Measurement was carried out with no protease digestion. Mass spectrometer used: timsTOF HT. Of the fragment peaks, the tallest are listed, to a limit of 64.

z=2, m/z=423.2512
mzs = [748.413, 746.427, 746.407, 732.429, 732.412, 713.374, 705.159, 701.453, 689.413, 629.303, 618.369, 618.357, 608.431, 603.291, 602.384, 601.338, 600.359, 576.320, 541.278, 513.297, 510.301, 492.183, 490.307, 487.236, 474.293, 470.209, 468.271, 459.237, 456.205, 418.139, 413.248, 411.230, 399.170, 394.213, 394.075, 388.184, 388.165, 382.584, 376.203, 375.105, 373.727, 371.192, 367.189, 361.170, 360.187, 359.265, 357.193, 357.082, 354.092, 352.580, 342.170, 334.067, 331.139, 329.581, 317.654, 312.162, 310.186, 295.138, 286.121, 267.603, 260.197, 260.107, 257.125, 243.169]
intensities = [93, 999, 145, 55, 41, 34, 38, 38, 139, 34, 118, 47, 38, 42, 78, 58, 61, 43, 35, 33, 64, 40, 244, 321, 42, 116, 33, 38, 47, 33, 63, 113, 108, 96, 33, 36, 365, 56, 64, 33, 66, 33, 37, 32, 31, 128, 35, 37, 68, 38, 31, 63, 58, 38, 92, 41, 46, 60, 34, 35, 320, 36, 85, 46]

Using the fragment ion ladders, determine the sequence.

The precursor ion (m/z 423.2512, charge 2+) has a neutral mass of 844.488 Da.

Starting from water plus a proton (19.018), the y series reads from the C-terminus:
y2 260.197: +241.179 = a mass that would fit K + L/I
y3 359.265: +99.068 = V
y4 490.307: +131.042 = M
y5 618.369: +128.062 = Q
y6 689.413: +71.044 = A
y7 746.427: +57.014 = G
Subtract the last y ion from the whole peptide (MH+): 99.07 = V

Partial sequence: VGAQMV{241.179}.

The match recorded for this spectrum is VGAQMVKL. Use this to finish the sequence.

KL weighs 241.179, for the gap of 241.179.
The peptide's calculated mass is 844.484 Da.

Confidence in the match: confident, 99%
Assigned peaks: 243.169 y2-NH3 | 257.125 int. GAQ | 260.107 int. QM | 260.197 y2 | 359.265 y3 | 388.165 int. GAQM | 470.209 b5-NH3 | 487.236 b5 | 490.307 y4 | 601.338 y5-NH3 | 618.369 y5 | 689.413 y6 | 746.427 y7